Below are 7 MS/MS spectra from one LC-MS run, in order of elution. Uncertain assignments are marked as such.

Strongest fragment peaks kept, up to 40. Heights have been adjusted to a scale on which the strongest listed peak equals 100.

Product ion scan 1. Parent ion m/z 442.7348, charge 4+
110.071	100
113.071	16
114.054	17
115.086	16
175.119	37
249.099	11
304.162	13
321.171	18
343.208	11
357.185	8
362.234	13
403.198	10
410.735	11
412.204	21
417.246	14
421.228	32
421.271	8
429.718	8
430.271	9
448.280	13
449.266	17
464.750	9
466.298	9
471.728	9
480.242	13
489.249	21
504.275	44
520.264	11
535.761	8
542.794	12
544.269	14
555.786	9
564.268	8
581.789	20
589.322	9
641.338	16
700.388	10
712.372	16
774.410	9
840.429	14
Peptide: [TMTpro]-GSR[Deamidated]GQHQAHSLER (0.90)
Share of listed intensity explained: 67% | Cleavages seen: 11 of 12 | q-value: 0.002 | Protein: Myelin proteolipid protein (PLP1, P60201) | Neutral mass: 1766.910 Da | Order not shown by the fragments: G4-Q5
Peak labels: 110.07 -> imm. H, 504.28 -> y4, 175.12 -> y1, 412.20 -> y7-NH3(2+), 489.25 -> y8(2+), 581.79 -> y10(2+), 321.17 -> y5(2+), 449.27 -> b2, 641.34 -> y5, 712.37 -> y6, 544.27 -> y9-H2O(2+), 417.25 -> y3, 840.43 -> y7, 480.24 -> y8-H2O(2+), 304.16 -> y2, 362.23 -> b1, 520.26 -> b7-NH3(2+), 555.79 -> b8-NH3(2+), 464.75 -> b6(2+), 774.41 -> b5-NH3, 589.32 -> b3-NH3, 421.27 -> a2

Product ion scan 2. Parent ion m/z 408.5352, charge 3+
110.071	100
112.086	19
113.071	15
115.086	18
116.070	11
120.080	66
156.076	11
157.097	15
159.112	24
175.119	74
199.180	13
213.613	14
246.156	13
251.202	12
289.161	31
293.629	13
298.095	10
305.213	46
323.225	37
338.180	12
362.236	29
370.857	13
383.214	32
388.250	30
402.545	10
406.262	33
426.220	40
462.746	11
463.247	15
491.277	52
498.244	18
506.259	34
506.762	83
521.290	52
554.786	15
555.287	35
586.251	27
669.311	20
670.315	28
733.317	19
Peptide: [TMTpro]-GEFC[Carbamidomethyl]HNR (0.99)
Share of listed intensity explained: 47% | Cleavages seen: 6 of 6 | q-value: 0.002 | Protein: Ubiquitin-like modifier-activating enzyme 1 (UBA1, P22314) | Neutral mass: 1222.584 Da | Order not shown by the fragments: none
Peak labels: 110.07 -> imm. H, 175.12 -> y1, 120.08 -> imm. F, 491.28 -> b2, 305.21 -> cleaved tag, 426.22 -> y3, 289.16 -> y2, 362.24 -> b1, 586.25 -> y4, 733.32 -> y5, 112.09 -> imm. R-NH3, 213.61 -> y3(2+), 293.63 -> y4(2+), 298.10 -> internal C[Carbamidomethyl]H

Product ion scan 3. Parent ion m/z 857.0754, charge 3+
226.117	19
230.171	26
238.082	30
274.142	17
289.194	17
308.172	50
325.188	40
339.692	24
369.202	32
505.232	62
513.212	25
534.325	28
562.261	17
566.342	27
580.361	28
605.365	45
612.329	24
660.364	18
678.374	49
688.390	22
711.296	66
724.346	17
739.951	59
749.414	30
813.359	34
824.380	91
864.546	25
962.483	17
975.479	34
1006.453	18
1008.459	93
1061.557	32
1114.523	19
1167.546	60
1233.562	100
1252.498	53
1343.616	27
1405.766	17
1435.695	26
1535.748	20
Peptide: [TMTpro]-DR[Deamidated]TAPSAGM[Oxidation]QPQPSLC[Carbamidomethyl]SSAMR (0.40)
Neutral mass: 2568.204 Da
Peak labels: 1233.56 -> y11, 1008.46 -> y9, 824.38 -> y7, 711.30 -> y6, 678.37 -> b3, 1061.56 -> b8, 749.41 -> b4, 1343.62 -> y12-H2O, 339.69 -> b3(2+), 660.36 -> b3-H2O

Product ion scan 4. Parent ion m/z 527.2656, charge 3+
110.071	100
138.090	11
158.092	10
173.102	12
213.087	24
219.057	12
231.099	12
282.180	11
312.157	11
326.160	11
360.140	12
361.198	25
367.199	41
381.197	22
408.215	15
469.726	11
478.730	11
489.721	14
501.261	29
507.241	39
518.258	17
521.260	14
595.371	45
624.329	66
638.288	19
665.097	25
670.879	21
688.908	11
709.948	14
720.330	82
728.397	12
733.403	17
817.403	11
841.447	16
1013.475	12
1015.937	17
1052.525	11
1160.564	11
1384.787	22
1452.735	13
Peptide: [TMTpro]-DFGHVTEEWR (0.99)
Share of listed intensity explained: 50% | Cleavages seen: 5 of 9 | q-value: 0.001 | Protein: Synaptotagmin-1 (SYT1, P21579) | Neutral mass: 1578.775 Da | Order not shown by the fragments: D1-F2, T6-E8, W9-R10
Peak labels: 110.07 -> imm. H, 720.33 -> y5, 624.33 -> b3, 507.24 -> y8(2+), 361.20 -> y2, 213.09 -> internal TE-H2O, 381.20 -> b4(2+), 521.26 -> prec-H2O(3+), 360.14 -> internal TEE, 231.10 -> internal TE, 1013.48 -> y8, 478.73 -> y7(2+), 469.73 -> y7-H2O(2+), 158.09 -> y1-NH3

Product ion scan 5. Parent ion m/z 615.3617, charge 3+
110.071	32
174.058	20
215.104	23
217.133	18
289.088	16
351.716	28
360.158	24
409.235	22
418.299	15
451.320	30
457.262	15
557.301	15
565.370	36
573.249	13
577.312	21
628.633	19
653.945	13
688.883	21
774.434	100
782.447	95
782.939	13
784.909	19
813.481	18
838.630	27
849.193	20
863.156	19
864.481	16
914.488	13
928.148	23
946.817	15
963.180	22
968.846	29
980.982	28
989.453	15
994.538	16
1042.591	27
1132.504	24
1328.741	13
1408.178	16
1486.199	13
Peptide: [TMTpro]-LFHNPFYIGK[TMTpro] (0.98)
Share of listed intensity explained: 16% | Cleavages seen: 5 of 9 | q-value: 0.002 | Protein: Myotubularin-related protein 10 (MTMR10, Q9NXD2) | Neutral mass: 1843.063 Da | Order not shown by the fragments: N4-P5, F6-G9
Peak labels: 565.37 -> b2, 110.07 -> imm. H, 451.32 -> y1, 351.72 -> b3(2+), 457.26 -> b5(2+), 418.30 -> b1

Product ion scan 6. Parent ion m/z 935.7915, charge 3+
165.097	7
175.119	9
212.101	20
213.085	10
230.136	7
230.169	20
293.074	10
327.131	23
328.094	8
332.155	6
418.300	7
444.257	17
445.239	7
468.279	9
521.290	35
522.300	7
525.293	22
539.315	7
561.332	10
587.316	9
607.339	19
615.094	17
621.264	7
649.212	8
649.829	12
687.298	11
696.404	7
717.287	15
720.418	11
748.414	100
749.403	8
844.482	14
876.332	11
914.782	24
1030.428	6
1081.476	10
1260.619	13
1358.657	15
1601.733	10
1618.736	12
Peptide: [TMTpro]-TDLNPDN[Ammonia-loss]LQGGDDLDPNYVLSSR (0.20); alternatively [TMTpro]-TDLNPDNLQ[Ammonia-loss]GGDDLDPNYVLSSR (0.10); alternatively [TMTpro]-TDLNPDNLQGGDDLDPN[Ammonia-loss]YVLSSR (0.05)
Neutral mass: 2804.353 Da
Peak labels (best match): 748.41 -> b4, 521.29 -> b2, 327.13 -> internal NPD, 444.26 -> y4-H2O, 1260.62 -> y11-H2O, 1618.74 -> y15-NH3, 720.42 -> a4, 561.33 -> y5, 587.32 -> internal PNYVL, 175.12 -> y1, 445.24 -> y4-NH3, 332.16 -> y3-NH3

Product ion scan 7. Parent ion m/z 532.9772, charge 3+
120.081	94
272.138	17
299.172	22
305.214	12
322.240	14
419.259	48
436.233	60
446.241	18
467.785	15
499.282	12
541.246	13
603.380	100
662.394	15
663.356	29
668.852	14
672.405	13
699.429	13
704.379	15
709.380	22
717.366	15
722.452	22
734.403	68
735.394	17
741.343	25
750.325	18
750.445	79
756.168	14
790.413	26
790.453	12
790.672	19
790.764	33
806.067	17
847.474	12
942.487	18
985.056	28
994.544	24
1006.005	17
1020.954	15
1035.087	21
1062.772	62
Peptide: [TMTpro]-NLAFIANLFNR (0.99)
Share of listed intensity explained: 56% | Cleavages seen: 6 of 10 | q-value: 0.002 | Protein: Plastin-2 (LCP1, P13796) | Neutral mass: 1595.910 Da | Order not shown by the fragments: L2-A3, N7-L8, F9-R11
Peak labels: 603.38 -> b3, 120.08 -> imm. F, 750.45 -> b4, 734.40 -> y6, 436.23 -> y3, 419.26 -> b1, 663.36 -> y5, 994.54 -> y8, 722.45 -> a4, 299.17 -> internal IAN, 446.24 -> internal FIAN, 272.14 -> y2-NH3, 717.37 -> y6-NH3, 847.47 -> y7, 305.21 -> cleaved tag

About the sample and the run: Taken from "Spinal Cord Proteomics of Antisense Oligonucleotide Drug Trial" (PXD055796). Sample species: Homo sapiens. The sample: run type: fraction series; material: spinal cord tissue; extract: high-pH reversed-phase peptide fraction; fraction: 54. The proteins were cleaved with trypsin. Tandem mass spectra were obtained on Orbitrap Astral by means of HCD fragmentation.